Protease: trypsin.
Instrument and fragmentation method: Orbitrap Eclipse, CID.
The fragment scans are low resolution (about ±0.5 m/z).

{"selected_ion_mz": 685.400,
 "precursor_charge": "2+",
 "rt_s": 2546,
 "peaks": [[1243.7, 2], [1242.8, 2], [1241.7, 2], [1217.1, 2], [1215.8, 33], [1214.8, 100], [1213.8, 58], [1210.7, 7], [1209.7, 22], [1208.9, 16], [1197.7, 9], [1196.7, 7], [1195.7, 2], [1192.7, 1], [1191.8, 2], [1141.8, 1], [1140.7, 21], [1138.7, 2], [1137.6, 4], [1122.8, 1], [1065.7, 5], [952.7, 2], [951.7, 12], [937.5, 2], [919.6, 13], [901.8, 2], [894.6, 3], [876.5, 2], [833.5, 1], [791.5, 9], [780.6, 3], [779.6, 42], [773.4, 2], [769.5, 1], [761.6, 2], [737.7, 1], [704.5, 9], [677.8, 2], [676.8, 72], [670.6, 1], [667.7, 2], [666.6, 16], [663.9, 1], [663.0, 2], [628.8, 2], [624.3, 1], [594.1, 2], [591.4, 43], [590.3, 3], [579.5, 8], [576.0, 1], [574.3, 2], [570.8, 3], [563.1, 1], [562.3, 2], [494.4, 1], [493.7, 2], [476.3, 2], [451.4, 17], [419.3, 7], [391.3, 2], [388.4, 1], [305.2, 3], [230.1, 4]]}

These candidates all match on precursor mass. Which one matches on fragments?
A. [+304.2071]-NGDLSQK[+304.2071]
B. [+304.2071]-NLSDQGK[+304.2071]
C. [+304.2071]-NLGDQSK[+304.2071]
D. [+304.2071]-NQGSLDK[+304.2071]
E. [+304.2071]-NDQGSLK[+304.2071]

A, which is [+304.2071]-NGDLSQK[+304.2071].

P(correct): 0.99
Peak assignments: 451.4 (y1) | 579.5 (y2) | 666.6 (y3) | 779.6 (y4) | 894.6 (y5) | 951.7 (y6) | 419.3 (b1) | 591.4 (b3) | 704.5 (b4) | 791.5 (b5) | 919.6 (b6) | 761.6 (y4-H2O) | 574.3 (b3-NH3) | 676.8 (precursor-H2O 2+) | 667.7 (y3 isotope) | 780.6 (y4 isotope) | 952.7 (y6 isotope)